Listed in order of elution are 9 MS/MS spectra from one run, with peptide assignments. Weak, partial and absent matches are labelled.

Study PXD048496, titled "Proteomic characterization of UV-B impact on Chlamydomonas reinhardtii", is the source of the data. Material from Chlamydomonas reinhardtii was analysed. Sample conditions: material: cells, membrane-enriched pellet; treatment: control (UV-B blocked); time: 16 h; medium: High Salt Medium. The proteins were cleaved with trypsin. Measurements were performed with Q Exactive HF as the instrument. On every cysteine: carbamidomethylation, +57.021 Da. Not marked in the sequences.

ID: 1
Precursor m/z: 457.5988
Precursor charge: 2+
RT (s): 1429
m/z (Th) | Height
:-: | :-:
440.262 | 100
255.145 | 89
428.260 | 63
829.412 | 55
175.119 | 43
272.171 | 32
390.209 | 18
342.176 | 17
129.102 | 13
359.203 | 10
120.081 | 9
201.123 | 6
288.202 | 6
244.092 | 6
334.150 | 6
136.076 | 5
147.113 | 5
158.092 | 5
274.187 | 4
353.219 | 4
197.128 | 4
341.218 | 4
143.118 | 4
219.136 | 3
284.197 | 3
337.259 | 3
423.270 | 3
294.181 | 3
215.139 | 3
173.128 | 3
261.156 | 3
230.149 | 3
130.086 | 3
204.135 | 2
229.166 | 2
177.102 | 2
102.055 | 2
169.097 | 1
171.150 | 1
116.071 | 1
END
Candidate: unassigned
Observed mass: 913.183 Da

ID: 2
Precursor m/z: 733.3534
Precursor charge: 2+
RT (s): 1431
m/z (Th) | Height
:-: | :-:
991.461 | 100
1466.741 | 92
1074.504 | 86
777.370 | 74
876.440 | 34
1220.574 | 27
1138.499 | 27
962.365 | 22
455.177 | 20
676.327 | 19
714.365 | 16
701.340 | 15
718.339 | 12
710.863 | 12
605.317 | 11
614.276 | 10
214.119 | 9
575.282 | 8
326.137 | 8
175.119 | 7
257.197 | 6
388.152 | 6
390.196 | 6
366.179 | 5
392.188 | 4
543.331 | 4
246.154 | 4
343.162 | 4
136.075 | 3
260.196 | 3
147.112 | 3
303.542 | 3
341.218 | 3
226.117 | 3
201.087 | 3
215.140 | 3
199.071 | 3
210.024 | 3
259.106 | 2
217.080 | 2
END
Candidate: unknown
Observed mass: 1464.692 Da

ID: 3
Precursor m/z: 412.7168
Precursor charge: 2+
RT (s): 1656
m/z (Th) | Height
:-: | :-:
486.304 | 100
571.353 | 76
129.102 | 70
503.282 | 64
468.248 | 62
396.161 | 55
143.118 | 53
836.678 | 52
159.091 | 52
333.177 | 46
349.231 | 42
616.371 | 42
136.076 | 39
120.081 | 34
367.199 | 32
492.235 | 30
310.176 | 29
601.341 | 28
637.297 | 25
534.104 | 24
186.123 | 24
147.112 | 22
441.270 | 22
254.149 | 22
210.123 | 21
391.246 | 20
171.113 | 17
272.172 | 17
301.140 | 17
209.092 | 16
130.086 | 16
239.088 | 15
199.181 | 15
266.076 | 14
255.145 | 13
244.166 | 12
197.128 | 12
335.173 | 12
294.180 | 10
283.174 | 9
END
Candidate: GLWTGKY - 70%
Observed mass: 823.419 Da
What each peak is:
y2 310.18
y3 367.20
y4 468.25
b2 171.11
y5-NH3 637.30
a2 143.12
imm. Y 136.08
imm. W 159.09

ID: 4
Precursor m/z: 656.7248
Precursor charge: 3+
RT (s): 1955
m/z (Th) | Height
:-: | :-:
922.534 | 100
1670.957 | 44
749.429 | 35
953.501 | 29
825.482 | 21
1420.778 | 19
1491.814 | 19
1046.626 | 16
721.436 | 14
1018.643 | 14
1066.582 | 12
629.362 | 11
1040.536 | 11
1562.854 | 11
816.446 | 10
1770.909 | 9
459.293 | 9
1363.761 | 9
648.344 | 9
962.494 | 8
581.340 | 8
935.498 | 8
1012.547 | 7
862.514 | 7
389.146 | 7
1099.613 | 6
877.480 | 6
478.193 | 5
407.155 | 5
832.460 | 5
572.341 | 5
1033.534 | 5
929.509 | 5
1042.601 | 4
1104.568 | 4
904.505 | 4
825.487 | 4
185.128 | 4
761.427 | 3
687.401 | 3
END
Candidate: none found
Observed mass: 1967.153 Da

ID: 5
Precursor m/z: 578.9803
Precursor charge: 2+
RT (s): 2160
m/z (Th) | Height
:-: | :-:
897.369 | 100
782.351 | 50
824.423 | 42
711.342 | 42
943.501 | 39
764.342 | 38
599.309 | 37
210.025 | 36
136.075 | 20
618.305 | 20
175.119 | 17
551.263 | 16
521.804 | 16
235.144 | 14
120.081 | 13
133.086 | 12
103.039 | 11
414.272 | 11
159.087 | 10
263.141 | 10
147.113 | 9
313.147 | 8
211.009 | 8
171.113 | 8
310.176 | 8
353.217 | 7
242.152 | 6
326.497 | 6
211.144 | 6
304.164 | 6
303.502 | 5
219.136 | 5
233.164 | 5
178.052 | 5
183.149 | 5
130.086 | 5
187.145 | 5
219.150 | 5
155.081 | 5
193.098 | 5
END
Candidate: unidentified
Observed mass: 1155.946 Da

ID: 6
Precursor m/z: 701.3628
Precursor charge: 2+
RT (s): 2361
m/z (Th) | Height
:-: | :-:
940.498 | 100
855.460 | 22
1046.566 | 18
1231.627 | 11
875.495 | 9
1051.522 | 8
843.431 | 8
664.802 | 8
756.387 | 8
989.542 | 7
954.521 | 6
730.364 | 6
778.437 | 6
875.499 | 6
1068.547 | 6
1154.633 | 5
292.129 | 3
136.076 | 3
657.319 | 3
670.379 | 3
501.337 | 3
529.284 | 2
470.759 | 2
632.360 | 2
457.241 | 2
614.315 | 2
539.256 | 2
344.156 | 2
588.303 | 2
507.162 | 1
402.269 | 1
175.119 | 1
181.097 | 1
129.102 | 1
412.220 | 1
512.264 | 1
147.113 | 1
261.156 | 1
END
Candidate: AVYQPLSNPAWR - 90%
Modifications: none; Precursor error: -6.4 ppm; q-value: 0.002; Observed mass: 1400.711 Da; Residues whose order the peaks leave open: A1-V2, S7-N8, P9-W11
What each peak is:
y1 175.12
y4 529.28
y6 730.36
y7 843.43
y8 940.50
y8++ 470.76
y9 1068.55
y10 1231.63
y4-NH3 512.26
y9-NH3 1051.52
int(YQ) 292.13
int(PLSN) 412.22
imm. Y 136.08

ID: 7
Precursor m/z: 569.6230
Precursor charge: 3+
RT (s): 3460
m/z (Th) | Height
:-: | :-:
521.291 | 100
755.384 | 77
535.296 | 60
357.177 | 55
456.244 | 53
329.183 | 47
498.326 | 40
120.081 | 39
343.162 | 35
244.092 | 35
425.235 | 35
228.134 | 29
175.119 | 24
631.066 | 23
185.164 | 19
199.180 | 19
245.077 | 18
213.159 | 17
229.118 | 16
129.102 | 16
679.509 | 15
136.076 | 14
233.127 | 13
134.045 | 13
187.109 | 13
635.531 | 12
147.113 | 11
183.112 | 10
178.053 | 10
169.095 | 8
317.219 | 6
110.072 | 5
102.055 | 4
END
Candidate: unidentified
Observed mass: 1705.847 Da

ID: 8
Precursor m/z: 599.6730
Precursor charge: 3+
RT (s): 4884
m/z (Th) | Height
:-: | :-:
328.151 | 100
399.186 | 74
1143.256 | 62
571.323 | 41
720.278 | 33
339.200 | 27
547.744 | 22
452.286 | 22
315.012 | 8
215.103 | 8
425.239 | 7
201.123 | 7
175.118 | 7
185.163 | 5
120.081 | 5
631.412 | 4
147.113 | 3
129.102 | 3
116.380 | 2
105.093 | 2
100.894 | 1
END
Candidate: no peptide assigned
Observed mass: 1795.997 Da

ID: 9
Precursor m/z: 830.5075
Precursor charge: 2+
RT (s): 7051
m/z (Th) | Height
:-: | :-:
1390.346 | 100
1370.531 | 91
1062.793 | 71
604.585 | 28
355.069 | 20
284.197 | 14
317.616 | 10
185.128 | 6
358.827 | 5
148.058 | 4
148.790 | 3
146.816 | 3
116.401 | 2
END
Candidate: ALVALSGIAAIVTYGLK - 30%
Observed mass: 1659.000 Da
What each peak is:
b2 185.13
b3 284.20